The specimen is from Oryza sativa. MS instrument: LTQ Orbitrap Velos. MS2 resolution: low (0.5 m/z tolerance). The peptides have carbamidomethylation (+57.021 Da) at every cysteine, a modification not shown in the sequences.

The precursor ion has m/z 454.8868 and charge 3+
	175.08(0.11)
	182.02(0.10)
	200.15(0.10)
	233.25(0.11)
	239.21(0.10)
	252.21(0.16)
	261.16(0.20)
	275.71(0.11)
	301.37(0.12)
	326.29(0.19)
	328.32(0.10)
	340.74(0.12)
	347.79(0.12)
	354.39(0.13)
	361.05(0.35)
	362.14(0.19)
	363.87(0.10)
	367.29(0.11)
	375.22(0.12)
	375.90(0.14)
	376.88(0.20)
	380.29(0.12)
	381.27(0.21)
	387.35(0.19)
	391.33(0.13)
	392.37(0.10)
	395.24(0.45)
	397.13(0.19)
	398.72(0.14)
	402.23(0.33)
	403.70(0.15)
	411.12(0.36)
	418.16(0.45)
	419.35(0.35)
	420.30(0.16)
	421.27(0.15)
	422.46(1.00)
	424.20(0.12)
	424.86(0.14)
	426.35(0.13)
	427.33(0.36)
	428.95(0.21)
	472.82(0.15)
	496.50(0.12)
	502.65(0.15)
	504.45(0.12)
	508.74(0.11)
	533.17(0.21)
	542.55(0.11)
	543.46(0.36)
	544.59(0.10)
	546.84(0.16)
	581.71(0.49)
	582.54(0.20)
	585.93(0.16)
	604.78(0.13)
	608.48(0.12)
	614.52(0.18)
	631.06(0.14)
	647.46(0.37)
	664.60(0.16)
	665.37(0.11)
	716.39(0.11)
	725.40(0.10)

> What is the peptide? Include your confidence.
1. FRT(+79.97)PS(+79.97)ARVLR (prob. 85%)
2. none of these (prob. 15%)

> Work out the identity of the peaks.
m/z 175.08: y1
m/z 375.22: b5++
m/z 387.35: y3
m/z 411.12: b6++
m/z 422.46: parent-H3PO4+++
m/z 543.46: y4
m/z 544.59: y4 M+1
m/z 608.48: y9++
m/z 614.52: y5

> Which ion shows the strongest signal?
For m/z 422.46, the assignment is parent-H3PO4+++: the whole peptide after loss of phosphoric acid.

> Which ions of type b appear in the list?
b5 and b6.